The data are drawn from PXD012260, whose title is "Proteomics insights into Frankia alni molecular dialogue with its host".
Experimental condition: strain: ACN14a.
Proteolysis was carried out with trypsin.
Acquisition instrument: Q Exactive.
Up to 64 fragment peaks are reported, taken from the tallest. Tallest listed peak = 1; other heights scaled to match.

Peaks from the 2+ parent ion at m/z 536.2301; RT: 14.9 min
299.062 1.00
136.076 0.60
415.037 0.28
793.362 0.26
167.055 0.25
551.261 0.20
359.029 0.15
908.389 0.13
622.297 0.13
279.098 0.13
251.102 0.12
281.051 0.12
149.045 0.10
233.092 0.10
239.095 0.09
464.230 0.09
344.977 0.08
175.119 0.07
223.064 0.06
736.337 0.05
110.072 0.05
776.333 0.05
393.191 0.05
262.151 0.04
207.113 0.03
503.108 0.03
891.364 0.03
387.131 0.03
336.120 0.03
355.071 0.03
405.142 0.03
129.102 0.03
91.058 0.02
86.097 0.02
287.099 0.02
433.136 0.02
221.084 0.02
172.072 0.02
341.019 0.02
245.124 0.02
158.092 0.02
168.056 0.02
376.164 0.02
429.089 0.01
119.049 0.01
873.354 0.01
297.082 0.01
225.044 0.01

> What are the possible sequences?
YDGNASAMSR [0.99]

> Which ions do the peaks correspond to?
175.119  y1
262.151  y2
393.191  y3
464.230  y4
551.261  y5
622.297  y6
736.337  y7
793.362  y8
908.389  y9
279.098  b2
336.120  b3
158.092  y1-NH3
245.124  y2-NH3
376.164  y3-NH3
776.333  y8-NH3
891.364  y9-NH3
433.136  b4-NH3
251.102  a2
172.072  internal-GN
287.099  internal-DGN
136.076  Imm-Y

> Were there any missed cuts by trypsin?
No.

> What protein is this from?
Uncharacterized protein (FRAAL2787, Q0RM21), residues 31 to 40.

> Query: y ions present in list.
y1, y2, y3, y4, y5, y6, y7, y8 and y9.